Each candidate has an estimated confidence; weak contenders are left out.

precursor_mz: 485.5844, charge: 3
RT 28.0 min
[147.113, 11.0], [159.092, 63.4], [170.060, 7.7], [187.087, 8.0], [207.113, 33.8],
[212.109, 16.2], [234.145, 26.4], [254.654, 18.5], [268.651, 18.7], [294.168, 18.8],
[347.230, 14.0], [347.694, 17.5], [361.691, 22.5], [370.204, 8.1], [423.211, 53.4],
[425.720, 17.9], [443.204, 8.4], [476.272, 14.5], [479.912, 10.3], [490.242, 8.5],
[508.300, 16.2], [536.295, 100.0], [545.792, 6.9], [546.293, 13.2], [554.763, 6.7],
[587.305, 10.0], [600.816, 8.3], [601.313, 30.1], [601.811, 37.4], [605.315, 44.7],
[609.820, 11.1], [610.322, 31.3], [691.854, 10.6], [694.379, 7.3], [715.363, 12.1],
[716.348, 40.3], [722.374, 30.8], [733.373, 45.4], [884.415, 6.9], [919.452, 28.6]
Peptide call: RHELWQEELSK 99%
Precursor error: -0.0 ppm | Matched intensity: 71% | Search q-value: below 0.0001
Annotated peaks: 147.113 y1 | 159.092 immonium W | 212.109 b3++ | 234.145 y2 | 268.651 b4++ | 294.168 b2 | 347.230 y3 | 361.691 b5++ | 423.211 b3 | 425.720 b6++ | 476.272 y4 | 479.912 prec-NH3+++ | 490.242 b7++ | 508.300 a4 | 536.295 b4 | 554.763 b8++ | 587.305 y5-H2O | 605.315 y5 | 694.379 a5 | 715.363 y6-H2O | 716.348 y6-NH3 | 722.374 b5 | 733.373 y6 | 919.452 y7

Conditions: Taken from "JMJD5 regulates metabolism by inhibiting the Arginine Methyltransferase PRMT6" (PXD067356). Organisms in this study: Homo sapiens and Mus musculus. Experimental condition: genotype: JMJD5 wild type. Protein cleavage by trypsin. Tandem mass spectra were obtained on Orbitrap Fusion Lumos by means of HCD fragmentation.